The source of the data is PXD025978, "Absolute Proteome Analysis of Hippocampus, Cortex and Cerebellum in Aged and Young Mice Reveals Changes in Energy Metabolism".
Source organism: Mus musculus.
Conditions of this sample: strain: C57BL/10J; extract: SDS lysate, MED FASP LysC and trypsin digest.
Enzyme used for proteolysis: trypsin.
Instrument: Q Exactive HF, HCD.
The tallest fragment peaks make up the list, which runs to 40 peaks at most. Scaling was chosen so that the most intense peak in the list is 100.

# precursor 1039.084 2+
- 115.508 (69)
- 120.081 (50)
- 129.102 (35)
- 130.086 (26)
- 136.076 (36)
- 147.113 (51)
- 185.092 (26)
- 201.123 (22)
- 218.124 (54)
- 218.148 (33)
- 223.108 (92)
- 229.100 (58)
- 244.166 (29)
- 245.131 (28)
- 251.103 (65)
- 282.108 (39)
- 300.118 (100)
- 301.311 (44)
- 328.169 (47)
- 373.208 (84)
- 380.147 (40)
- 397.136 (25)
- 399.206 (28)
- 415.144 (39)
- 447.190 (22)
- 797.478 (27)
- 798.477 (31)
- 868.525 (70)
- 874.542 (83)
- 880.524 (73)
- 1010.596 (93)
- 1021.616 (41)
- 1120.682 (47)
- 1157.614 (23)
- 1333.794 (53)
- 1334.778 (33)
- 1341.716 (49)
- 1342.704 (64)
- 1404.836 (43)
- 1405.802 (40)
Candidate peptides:
#1 MLTPMVAGGVVFPGLFLLSK, 0.90
Mods: none
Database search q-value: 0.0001
From protein: Ceramide synthase (Tlcd3b, Q7TNV1)
Neutral mass: 2076.153 Da
Residues whose order the peaks leave open: M1-L2, T3-V6, G8-V10, P13-S19
Peak annotations:
| m/z | ion |
|---|---|
| 120.08 | imm F |
| 129.10 | y1-H2O |
| 130.09 | y1-NH3 |
| 147.11 | y1 |
| 245.13 | b2 |
| 328.17 | b3-H2O |
| 399.21 | internal PMVA |
| 874.54 | y8 |
| 1021.62 | y9 |
| 1120.68 | y10 |
| 1333.79 | y13 |
| 1404.84 | y14 |